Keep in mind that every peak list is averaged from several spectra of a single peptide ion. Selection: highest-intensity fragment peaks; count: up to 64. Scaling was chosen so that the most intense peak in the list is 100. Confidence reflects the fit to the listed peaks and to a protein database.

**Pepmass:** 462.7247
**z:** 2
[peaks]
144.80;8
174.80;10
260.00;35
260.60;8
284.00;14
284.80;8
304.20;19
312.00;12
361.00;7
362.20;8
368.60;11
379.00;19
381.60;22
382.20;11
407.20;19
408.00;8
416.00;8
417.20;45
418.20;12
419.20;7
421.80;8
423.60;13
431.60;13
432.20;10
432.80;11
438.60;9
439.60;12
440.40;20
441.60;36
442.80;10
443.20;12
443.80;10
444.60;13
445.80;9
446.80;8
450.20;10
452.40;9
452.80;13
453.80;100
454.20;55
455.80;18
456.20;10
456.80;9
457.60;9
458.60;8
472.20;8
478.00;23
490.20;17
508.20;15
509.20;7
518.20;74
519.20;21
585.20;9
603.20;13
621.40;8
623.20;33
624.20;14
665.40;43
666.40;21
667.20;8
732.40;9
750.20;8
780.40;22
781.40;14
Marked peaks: y2 304.20 | y3 417.20 | y4 518.20 | y5 665.40 | y6 780.40 | b3 260.00 | b4 407.20 | b5 508.20 | b5-H2O 490.20 | b7-H2O 732.40 | precursor-H2O++ 453.80 | y3 isotope 418.20 | y4 isotope 519.20 | y5 isotope 666.40 | y6 isotope 781.40
Ranking:
1. SGDFTLER, 0.99
Share of listed intensity explained: 43%
Residues whose order the peaks leave open: S1-G2, E7-R8

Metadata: Sample species: Danio rerio. Fragmentation was carried out by CID. Fragments were measured at unit resolution, so match them within 0.5 m/z.